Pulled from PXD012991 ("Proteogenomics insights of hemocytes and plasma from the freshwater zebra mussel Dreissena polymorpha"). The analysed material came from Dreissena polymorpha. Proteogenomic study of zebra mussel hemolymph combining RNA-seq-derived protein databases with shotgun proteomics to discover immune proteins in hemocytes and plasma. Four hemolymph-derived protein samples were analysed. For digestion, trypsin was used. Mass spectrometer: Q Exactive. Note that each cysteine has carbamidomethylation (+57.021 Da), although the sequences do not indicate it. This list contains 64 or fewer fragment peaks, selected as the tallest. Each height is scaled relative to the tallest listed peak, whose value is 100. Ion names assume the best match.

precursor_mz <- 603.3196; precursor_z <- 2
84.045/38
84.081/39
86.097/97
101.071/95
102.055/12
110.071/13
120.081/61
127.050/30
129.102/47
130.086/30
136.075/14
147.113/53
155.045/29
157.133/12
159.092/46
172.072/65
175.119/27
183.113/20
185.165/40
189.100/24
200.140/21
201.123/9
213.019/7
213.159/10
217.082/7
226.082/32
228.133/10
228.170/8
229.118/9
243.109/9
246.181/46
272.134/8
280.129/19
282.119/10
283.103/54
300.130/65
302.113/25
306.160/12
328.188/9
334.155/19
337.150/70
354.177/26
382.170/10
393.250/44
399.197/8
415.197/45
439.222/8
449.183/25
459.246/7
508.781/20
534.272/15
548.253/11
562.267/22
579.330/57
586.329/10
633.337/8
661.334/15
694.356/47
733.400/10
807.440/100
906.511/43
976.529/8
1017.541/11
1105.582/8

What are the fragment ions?
mz,ion
807.440,y6
86.097,imm. L/I
101.071,imm. Q
300.130,b3
172.072,b2
120.081,imm. F
579.330,y4
283.103,b3-NH3
147.113,y1
694.356,y5
129.102,y1-H2O
246.181,y2
159.092,imm. W
415.197,internal LDW
393.250,y3
906.511,y7
185.165,internal VL-CO
84.081,imm. K-NH3
84.045,imm. Q-NH3
130.086,y1-NH3
155.045,b2-NH3
302.113,internal DW
449.183,internal DWF
562.267,internal LDWF
200.140,internal QV-CO
508.781,y8-H2O 2+
334.155,internal WF
306.160,internal WF-CO
1017.541,y8-NH3
548.253,internal DWFV
282.119,b3-H2O
382.170,b4-NH3
213.159,internal VL
228.133,internal QV
328.188,internal VLD
201.123,internal LD-CO
229.118,internal LD
243.109,internal NQ
228.170,y2-H2O
399.197,b4
272.134,a3

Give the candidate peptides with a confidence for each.
GNQVLDWFVK
Confidence: 99%

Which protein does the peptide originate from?
Granulins domain-containing protein (DPMN_059675, A0A9D4C4F7), residues 203 to 212.

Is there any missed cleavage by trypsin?
No site was missed.

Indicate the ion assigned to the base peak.
Ion: y6. m/z: 807.440. Corresponds to the last 6 residues (LDWFVK), charge 1+.

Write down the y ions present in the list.
y1, y2, y3, y4, y5, y6 and y7.